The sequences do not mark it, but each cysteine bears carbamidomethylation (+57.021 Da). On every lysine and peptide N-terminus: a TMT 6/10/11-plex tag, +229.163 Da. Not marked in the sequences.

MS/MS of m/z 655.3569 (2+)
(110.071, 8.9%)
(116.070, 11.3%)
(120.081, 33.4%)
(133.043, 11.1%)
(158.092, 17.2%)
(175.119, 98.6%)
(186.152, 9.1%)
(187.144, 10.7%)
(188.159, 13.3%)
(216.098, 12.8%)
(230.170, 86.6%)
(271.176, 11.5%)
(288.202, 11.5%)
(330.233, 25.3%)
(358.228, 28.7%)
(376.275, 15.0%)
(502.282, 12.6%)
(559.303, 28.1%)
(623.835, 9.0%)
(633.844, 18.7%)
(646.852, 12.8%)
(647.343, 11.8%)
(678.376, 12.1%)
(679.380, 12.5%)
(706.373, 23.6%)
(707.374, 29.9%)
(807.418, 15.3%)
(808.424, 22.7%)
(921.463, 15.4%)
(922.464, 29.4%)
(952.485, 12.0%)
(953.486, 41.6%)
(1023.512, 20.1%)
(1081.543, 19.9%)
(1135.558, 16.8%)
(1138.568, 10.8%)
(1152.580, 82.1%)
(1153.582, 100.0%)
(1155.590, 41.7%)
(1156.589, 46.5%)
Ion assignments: 175.119 [y1]; 288.202 [y2]; 808.424 [y7]; 952.485 [y9]; 358.228 [b1]; 502.282 [b3]; 559.303 [b4]; 706.373 [b5]; 807.418 [b6]; 921.463 [b7]; 158.092 [y1-NH3]; 271.176 [y2-NH3]; 330.233 [a1]; 678.376 [a5]; 120.081 [immonium F]; 230.170 [cleaved tag]
Peptide: QGSGFTNTIR (prob. 0.99)
Modified residues: only the fixed ones
Chemical formula: C53[13C]4H93N16[15N]O18
Monoisotopic mass: 1308.6989 Da
Mass error: +0.3 ppm
Share of listed intensity explained: 43%
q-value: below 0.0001
Neutral mass: 1308.699 Da
Order not fixed by the main ion series: G2-S3

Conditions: Sampled organism(s): Drosophila melanogaster. Sample details: material: embryos; time: 18-24 h after egg laying; extract: anti-HA immunoprecipitation; mixed conditions: BRWD3-HA IP and Oregon-R control IP, 3 replicates each. Peptides were generated by digestion with trypsin. Fragmentation by HCD; spectra measured on Orbitrap Fusion.